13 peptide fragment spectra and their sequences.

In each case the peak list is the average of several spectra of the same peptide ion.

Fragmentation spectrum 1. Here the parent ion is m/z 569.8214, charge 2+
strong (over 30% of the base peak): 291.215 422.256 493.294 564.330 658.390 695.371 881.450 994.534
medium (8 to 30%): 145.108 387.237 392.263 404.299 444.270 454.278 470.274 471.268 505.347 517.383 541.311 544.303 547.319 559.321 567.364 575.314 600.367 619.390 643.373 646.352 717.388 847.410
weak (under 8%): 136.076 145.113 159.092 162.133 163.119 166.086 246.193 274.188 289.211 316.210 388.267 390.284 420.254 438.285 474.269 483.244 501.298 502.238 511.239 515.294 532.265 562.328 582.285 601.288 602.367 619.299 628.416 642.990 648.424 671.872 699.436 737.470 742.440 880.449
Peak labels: 145.108 = intact tag | 159.092 = immonium W | 274.188 = y1-NH3+ | 291.215 = y1+ | 422.256 = y2+ | 444.270 = b2+ | 493.294 = y3+ | 547.319 = a3+ | 564.330 = y4+ | 575.314 = b3+ | 646.352 = b4+ | 695.371 = y5+ | 717.388 = b5+ | 881.450 = y6+
Top hit: [iTRAQ4plex]-LWMAAMK[iTRAQ4plex] (confident, 99%)

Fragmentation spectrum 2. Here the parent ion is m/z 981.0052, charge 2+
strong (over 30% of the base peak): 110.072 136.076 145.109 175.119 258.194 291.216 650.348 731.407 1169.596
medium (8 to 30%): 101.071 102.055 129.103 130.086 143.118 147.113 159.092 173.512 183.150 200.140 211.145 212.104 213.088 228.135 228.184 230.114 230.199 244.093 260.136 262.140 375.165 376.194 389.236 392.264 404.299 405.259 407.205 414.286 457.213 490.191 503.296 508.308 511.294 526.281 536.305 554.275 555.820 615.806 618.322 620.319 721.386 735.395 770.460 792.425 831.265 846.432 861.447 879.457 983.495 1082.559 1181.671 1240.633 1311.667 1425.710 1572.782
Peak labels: 102.055 = immonium E | 110.072 = immonium H | 145.109 = intact tag | 175.119 = y1+ | 212.104 = internal-AAS-H2O | 230.114 = internal-AAS | 230.199 = a1+ | 244.093 = internal-EN | 258.194 = b1+ | 376.194 = y3+ | 389.236 = b2+ | 508.308 = a3+ | 536.305 = b3+ | 615.806 = b10++ | 618.322 = y5+ | 650.348 = b4+ | 721.386 = b5+ | 731.407 = y6+ | 792.425 = b6+ | 846.432 = y7+ | 861.447 = b7-H2O+ | 879.457 = b7+ | 983.495 = y8+ | 1082.559 = y9+ | 1169.596 = y10+ | 1240.633 = y11+ | 1311.667 = y12+ | 1425.710 = y13+ | 1572.782 = y14+
Top hit: [iTRAQ4plex]-IMFNAASVHDILENSR (confident, 99%)

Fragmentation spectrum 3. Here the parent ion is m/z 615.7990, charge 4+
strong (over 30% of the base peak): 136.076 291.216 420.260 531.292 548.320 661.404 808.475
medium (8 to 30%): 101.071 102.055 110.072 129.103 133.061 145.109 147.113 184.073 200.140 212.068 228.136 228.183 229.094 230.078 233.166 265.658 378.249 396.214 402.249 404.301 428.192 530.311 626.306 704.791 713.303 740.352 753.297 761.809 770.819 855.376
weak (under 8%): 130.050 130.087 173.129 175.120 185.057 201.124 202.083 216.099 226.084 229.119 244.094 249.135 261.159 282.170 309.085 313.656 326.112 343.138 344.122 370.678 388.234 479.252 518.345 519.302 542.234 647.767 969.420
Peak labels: 101.071 = immonium Q | 102.055 = immonium E | 110.072 = immonium H | 145.109 = intact tag | 200.140 = internal-NI-CO | 202.083 = internal-ND-CO | 216.099 = internal-NT | 226.084 = internal-EN-H2O | 228.136 = internal-NI | 229.094 = internal-NN | 230.078 = internal-ND | 233.166 = internal-IF-CO | 244.094 = internal-EN | 249.135 = b3++ | 261.159 = internal-IF | 265.658 = y3-H2O++ | 282.170 = b1+ | 291.216 = y1+ | 313.656 = b4++ | 343.138 = internal-NNN | 344.122 = internal-NDN | 370.678 = b5++ | 396.214 = b2+ | 402.249 = y2-H2O+ | 420.260 = y2+ | 428.192 = b6++ | 479.252 = b3-H2O+ | 530.311 = y3-H2O+ | 531.292 = y3-NH3+ | 542.234 = b8++ | 548.320 = y3+ | 626.306 = b4+ | 647.767 = b10-NH3++ | 661.404 = y4+ | 704.791 = b11-NH3++ | 713.303 = b11++ | 740.352 = b5+ | 761.809 = b12-NH3++ | 808.475 = y5+ | 855.376 = b6+ | 969.420 = b7+
Top hit: [iTRAQ4plex]-HNTENDNNNNNNIFIQEK[iTRAQ4plex] (confident, 99%)

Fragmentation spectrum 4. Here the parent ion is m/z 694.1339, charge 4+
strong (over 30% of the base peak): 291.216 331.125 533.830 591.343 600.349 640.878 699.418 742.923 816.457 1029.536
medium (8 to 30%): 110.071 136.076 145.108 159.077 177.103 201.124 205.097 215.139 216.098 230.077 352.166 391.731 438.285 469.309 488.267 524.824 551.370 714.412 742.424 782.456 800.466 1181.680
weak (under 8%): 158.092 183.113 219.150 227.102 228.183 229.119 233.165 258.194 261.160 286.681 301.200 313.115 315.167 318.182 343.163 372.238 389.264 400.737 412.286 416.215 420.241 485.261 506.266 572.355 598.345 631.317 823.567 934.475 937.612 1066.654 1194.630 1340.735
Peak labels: 145.108 = intact tag | 159.077 = internal-TG | 177.103 = internal-FG-CO | 183.113 = internal-VT-H2O | 201.124 = internal-VT | 205.097 = internal-FG | 216.098 = internal-TGG | 229.119 = internal-DI | 230.077 = internal-ND | 233.165 = internal-IF-CO | 258.194 = b1+ | 261.160 = internal-IF | 291.216 = y1+ | 315.167 = internal-VTGG | 318.182 = internal-IFG | 331.125 = internal-TGGD | 343.163 = internal-NDI | 352.166 = internal-FGF | 372.238 = b2+ | 412.286 = y4++ | 438.285 = y2+ | 469.309 = y5++ | 524.824 = y6-H2O++ | 533.830 = y6++ | 551.370 = y3+ | 572.355 = a4+ | 591.343 = y7++ | 600.349 = b4+ | 631.317 = internal-DENK[iTRAQ4plex] | 640.878 = y8++ | 699.418 = b5+ | 714.412 = y9++ | 742.923 = y10++ | 782.456 = b6-H2O+ | 800.466 = b6+ | 816.457 = y11++ | 823.567 = y4+ | 937.612 = y5+ | 1029.536 = b9+ | 1066.654 = y6+ | 1181.680 = y7+
Top hit: [iTRAQ4plex]-LNDIVTGGDIFGFVDENK[iTRAQ4plex]LFK[iTRAQ4plex] (confident, 99%)

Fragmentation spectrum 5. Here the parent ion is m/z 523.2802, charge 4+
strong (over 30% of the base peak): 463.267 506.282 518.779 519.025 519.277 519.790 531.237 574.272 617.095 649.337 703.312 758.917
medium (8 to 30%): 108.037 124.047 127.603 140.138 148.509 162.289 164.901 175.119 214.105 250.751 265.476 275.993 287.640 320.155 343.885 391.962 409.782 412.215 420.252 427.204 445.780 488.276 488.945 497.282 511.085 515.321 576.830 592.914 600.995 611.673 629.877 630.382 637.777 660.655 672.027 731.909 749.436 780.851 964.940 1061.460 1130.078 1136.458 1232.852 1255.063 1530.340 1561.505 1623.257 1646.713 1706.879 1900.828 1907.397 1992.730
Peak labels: 175.119 = y1+ | 214.105 = y3++ | 287.640 = y4++ | 343.885 = b5+++ | 420.252 = b7+++ | 427.204 = y3+ | 463.267 = b8+++ | 506.282 = b9+++ | 515.321 = b5++ | 518.779 = precursor-H2O++++ | 519.025 = precursor-NH3++++ | 519.277 = precursor-NH3++++ M+1 | 531.237 = y8++ | 574.272 = y4+ | 600.995 = b11+++ | 629.877 = b7++ | 630.382 = b7++ M+1 | 703.312 = y5+ | 758.917 = b9++ | 1061.460 = y8+
Top hit: [iTRAQ4plex]-K[iTRAQ4plex]QK[iTRAQ4plex]PDTQEEFHDR (confident, 99%)

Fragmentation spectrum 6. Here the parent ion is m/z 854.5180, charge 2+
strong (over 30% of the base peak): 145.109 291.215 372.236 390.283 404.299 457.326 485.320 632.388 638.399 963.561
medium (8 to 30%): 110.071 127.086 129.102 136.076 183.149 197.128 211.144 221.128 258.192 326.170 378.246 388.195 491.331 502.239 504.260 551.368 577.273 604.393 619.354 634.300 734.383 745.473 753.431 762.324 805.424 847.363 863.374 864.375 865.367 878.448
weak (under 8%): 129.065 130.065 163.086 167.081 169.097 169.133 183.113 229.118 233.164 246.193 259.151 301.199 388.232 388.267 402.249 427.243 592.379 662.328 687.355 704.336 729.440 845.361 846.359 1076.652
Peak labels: 145.109 = intact tag | 183.149 = internal-LP-CO | 211.144 = internal-LP | 229.118 = internal-ID | 258.192 = b1+ | 291.215 = y1+ | 326.170 = internal-PID | 372.236 = b2+ | 404.299 = y2+ | 457.326 = a3+ | 485.320 = b3+ | 551.368 = y3+ | 604.393 = a4+ | 632.388 = b4+ | 638.399 = y4+ | 745.473 = b5+ | 753.431 = y5+ | 963.561 = y7+ | 1076.652 = y8+
Top hit: [iTRAQ4plex]-INIFLPIDSFLK[iTRAQ4plex] (confident, 99%)

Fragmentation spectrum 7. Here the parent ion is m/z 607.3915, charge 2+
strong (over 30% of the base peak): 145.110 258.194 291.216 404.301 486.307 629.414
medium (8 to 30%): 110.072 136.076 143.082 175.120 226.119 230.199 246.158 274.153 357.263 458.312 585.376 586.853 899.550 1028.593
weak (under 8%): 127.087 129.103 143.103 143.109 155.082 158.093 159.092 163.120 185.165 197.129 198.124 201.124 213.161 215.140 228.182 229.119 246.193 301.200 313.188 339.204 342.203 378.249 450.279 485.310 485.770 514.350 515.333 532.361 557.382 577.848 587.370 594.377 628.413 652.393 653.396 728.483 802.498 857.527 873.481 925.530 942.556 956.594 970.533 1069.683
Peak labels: 145.110 = intact tag | 197.129 = internal-VP | 198.124 = internal-PQ-CO | 201.124 = internal-VE-CO | 226.119 = internal-PQ | 229.119 = internal-VE | 230.199 = a1+ | 258.194 = b1+ | 291.216 = y1+ | 339.204 = internal-PQI | 357.263 = b2+ | 404.301 = y2+ | 458.312 = a3+ | 486.307 = b3+ | 514.350 = y3-H2O+ | 515.333 = y3-NH3+ | 532.361 = y3+ | 557.382 = a4+ | 585.376 = b4+ | 629.414 = y4+ | 728.483 = y5+ | 857.527 = y6+ | 956.594 = y7+
Top hit: [iTRAQ4plex]-IVEVPQIK[iTRAQ4plex] (confident, 99%)

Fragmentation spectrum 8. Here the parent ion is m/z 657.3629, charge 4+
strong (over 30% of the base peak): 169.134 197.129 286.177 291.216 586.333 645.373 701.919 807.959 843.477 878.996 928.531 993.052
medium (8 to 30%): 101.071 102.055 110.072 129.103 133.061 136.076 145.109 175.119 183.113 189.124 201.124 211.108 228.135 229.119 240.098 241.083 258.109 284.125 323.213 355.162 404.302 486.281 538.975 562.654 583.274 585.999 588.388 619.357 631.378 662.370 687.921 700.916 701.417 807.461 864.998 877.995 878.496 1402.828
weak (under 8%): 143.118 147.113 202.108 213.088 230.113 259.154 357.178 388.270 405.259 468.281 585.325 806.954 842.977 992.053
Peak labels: 101.071 = immonium Q | 102.055 = immonium E | 145.109 = intact tag | 169.134 = internal-PV-CO | 189.124 = y2+ | 197.129 = internal-PV | 201.124 = internal-VE-CO | 211.108 = internal-VE-H2O | 213.088 = internal-PD | 228.135 = internal-VQ | 229.119 = internal-VE | 230.113 = internal-QE-CO | 240.098 = internal-QE-H2O | 258.109 = internal-QE | 284.125 = internal-PDA | 286.177 = y3+ | 323.213 = b3++ | 355.162 = internal-QEP | 357.178 = internal-EVQ | 468.281 = b8+++ | 538.975 = b10+++ | 562.654 = b11+++ | 583.274 = internal-PDAAVE | 586.333 = b12+++ | 619.357 = b13+++ | 645.373 = b7++ | 662.370 = b14+++ | 701.919 = b8++ | 807.959 = b10++ | 843.477 = b11++ | 878.996 = b12++ | 928.531 = b13++ | 993.052 = b14++ | 1402.828 = b8+
Top hit: [iTRAQ4plex]-LK[iTRAQ4plex]DEENK[iTRAQ4plex]IPDAAVEVQEPVA (confident, 99%)

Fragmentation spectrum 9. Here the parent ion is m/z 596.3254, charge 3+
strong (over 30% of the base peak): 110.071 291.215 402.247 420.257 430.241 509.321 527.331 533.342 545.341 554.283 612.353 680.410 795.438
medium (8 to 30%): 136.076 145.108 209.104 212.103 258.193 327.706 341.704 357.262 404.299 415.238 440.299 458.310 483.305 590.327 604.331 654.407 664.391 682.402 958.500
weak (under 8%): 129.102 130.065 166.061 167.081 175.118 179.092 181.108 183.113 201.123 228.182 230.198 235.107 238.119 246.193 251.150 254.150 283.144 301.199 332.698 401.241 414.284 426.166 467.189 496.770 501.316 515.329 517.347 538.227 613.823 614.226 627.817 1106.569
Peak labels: 110.071 = immonium H | 136.076 = immonium Y | 145.108 = intact tag | 183.113 = internal-VT-H2O | 201.123 = internal-VT | 230.198 = a1+ | 258.193 = b1+ | 291.215 = y1+ | 332.698 = b5-H2O++ | 341.704 = b5++ | 357.262 = b2+ | 402.247 = y2-H2O+ | 415.238 = b6++ | 420.257 = y2+ | 426.166 = internal-FYD | 440.299 = b3-H2O+ | 458.310 = b3+ | 496.770 = b7++ | 515.329 = y3-H2O+ | 517.347 = a4+ | 527.331 = b4-H2O+ | 533.342 = y3+ | 545.341 = b4+ | 554.283 = b8++ | 590.327 = precursor-H2O+++ | 627.817 = b9++ | 654.407 = a5+ | 664.391 = b5-H2O+ | 680.410 = y4+ | 682.402 = b5+ | 795.438 = y5+ | 958.500 = y6+
Top hit: [iTRAQ4plex]-LVTSHFYDFLEK[iTRAQ4plex] (confident, 99%)

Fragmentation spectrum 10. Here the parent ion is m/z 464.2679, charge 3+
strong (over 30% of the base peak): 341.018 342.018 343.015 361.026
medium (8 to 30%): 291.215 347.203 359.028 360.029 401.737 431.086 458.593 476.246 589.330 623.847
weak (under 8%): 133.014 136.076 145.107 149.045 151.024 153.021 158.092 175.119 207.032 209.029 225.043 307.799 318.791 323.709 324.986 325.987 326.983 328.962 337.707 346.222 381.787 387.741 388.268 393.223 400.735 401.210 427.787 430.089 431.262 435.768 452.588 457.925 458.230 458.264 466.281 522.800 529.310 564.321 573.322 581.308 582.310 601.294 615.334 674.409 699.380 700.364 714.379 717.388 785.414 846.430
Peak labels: 145.107 = intact tag | 158.092 = y1-NH3+ | 175.119 = y1+ | 337.707 = b3++ | 347.203 = y3+ | 393.223 = b4-NH3++ | 401.737 = b4++ | 458.230 = y4-H2O+ | 458.593 = precursor-NH3+++ | 476.246 = y4+ | 522.800 = b6++ | 564.321 = b7-H2O++ | 573.322 = b7++ | 589.330 = y5+ | 674.409 = b3+ | 699.380 = y6-H2O+ | 700.364 = y6-NH3+ | 717.388 = y6+ | 846.430 = y7+
Top hit: [iTRAQ4plex]-K[iTRAQ4plex]QEQLETAR (confident, 99%)

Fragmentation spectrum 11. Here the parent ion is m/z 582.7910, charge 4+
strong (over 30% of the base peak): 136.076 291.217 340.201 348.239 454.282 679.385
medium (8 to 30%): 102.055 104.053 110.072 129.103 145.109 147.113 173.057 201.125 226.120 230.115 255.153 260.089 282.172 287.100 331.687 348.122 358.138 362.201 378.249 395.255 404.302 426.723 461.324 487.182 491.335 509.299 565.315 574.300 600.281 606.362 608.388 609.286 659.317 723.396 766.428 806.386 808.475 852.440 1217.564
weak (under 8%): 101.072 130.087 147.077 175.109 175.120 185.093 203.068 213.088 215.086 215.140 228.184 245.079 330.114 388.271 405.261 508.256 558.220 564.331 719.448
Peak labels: 101.072 = immonium Q | 102.055 = immonium E | 104.053 = immonium M | 110.072 = immonium H | 136.076 = immonium Y | 145.109 = intact tag | 185.093 = internal-SP | 201.125 = internal-LS | 203.068 = internal-SD | 215.140 = internal-TL | 226.120 = internal-PQ | 245.079 = internal-DE | 255.153 = b3++ | 282.172 = b1+ | 291.217 = y1+ | 330.114 = internal-DMT-H2O | 331.687 = y4-NH3++ | 340.201 = y4++ | 348.122 = internal-DMT | 362.201 = b5++ | 395.255 = b2+ | 426.723 = b6++ | 454.282 = y2+ | 508.256 = b7++ | 509.299 = b3+ | 564.331 = y3-H2O+ | 565.315 = y3-NH3+ | 600.281 = b9-H2O++ | 609.286 = b9++ | 723.396 = b5+ | 766.428 = y5+ | 852.440 = b6+ | 1217.564 = b9+
Top hit: [iTRAQ4plex]-HLNVDEYSDMTLSPQYK[iTRAQ4plex] (confident, 99%)

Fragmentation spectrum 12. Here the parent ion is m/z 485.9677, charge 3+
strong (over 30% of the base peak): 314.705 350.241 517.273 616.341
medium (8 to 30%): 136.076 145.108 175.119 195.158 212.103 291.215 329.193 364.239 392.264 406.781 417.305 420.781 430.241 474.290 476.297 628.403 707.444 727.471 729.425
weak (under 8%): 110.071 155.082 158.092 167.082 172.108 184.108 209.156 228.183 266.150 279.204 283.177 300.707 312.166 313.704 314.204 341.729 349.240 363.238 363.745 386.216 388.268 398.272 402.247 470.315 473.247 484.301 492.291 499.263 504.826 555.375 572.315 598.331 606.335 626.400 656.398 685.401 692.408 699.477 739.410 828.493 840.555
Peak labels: 145.108 = intact tag | 155.082 = internal-PG | 158.092 = y1-NH3+ | 175.119 = y1+ | 184.108 = internal-PN-CO | 209.156 = b1++ | 212.103 = internal-PN | 312.166 = y3-NH3+ | 314.705 = b3++ | 329.193 = y3+ | 364.239 = b4++ | 417.305 = b1+ | 420.781 = b5++ | 430.241 = y4+ | 470.315 = b6++ | 499.263 = y5-H2O+ | 504.826 = b7-H2O++ | 517.273 = y5+ | 598.331 = y6-H2O+ | 616.341 = y6+ | 628.403 = b3+ | 699.477 = a4+ | 727.471 = b4+ | 729.425 = y7+ | 828.493 = y8+ | 840.555 = b5+
Top hit: [iTRAQ4plex]-K[iTRAQ4plex]PNVIVSTPGR (confident, 99%)

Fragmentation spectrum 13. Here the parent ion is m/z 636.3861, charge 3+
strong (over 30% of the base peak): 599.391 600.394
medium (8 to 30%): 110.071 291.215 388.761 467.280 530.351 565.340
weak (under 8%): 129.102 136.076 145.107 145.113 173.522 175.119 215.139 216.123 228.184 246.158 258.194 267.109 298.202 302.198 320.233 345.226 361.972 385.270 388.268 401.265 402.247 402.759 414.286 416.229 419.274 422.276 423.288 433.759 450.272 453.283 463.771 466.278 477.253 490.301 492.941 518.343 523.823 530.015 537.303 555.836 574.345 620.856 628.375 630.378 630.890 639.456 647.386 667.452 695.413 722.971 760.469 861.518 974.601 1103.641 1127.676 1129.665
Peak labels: 110.071 = immonium H | 145.107 = intact tag | 291.215 = y1+ | 401.265 = y2-H2O+ | 402.247 = y2-NH3+ | 402.759 = b4++ | 419.274 = y2+ | 467.280 = b5++ | 518.343 = y3+ | 523.823 = b6++ | 565.340 = b7-H2O++ | 574.345 = b7++ | 620.856 = y9++ | 630.378 = precursor-H2O+++ | 630.890 = b8++ | 639.456 = a3+ | 647.386 = y4+ | 667.452 = b3+ | 695.413 = b9++ | 760.469 = y5+ | 861.518 = y6+ | 974.601 = y7+ | 1103.641 = y8+ | 1129.665 = b7-H2O+
Top hit: [iTRAQ4plex]-K[iTRAQ4plex]LHHELTLEVQK[iTRAQ4plex] (confident, 99%)

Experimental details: Origin (species): Plasmodium falciparum. Fragmented by HCD.